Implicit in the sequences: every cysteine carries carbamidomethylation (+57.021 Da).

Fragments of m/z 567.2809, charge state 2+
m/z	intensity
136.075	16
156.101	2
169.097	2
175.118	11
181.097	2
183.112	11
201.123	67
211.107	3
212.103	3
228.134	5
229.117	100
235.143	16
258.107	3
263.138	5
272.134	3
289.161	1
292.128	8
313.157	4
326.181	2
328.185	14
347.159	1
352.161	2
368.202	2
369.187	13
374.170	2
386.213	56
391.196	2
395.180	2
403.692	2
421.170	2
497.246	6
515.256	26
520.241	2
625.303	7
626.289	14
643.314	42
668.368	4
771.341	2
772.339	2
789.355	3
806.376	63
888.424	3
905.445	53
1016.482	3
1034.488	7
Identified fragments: y1 = 175.12 | y2 = 289.16 | y3 = 386.21 | y4 = 515.26 | y5 = 643.31 | y6 = 806.38 | y6²⁺ = 403.69 | y7 = 905.45 | y8 = 1034.49 | b2 = 229.12 | b3 = 328.19 | y2-NH3 = 272.13 | y3-H2O = 368.20 | y3-NH3 = 369.19 | y4-H2O = 497.25 | y5-H2O = 625.30 | y5-NH3 = 626.29 | y5-H2O²⁺ = 313.16 | y6-NH3 = 789.36 | y6-NH3²⁺ = 395.18 | y7-NH3 = 888.42 | y8-H2O = 1016.48 | b2-H2O = 211.11 | a2 = 201.12 | internal PN = 212.10 | internal VY-CO = 235.14 | internal QE = 258.11 | internal VY = 263.14 | internal YQ = 292.13 | internal VYQ = 391.20 | internal YQE = 421.17 | internal Q[Deamidated]VYQ = 520.24 | immonium Y = 136.08
Peptide matches:
1) VQ[Deamidated]VYQEPNR 99%
Modified residues: deamidation on Q2
Formula: C49H76N14O17
Precursor error: -3.6 ppm
Share of listed intensity explained: 94%
Bonds covered: 8 of 8
Protein match: Phosphoribosyl pyrophosphate synthase-associated protein 2 (PRPSAP2, O60256)
Protein's organism: Homo sapiens
Measured neutral mass: 1132.547 Da
Residues the ladder does not order: none

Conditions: Source species: Homo sapiens. The proteins were cleaved with trypsin. The spectra were recorded with HCD fragmentation.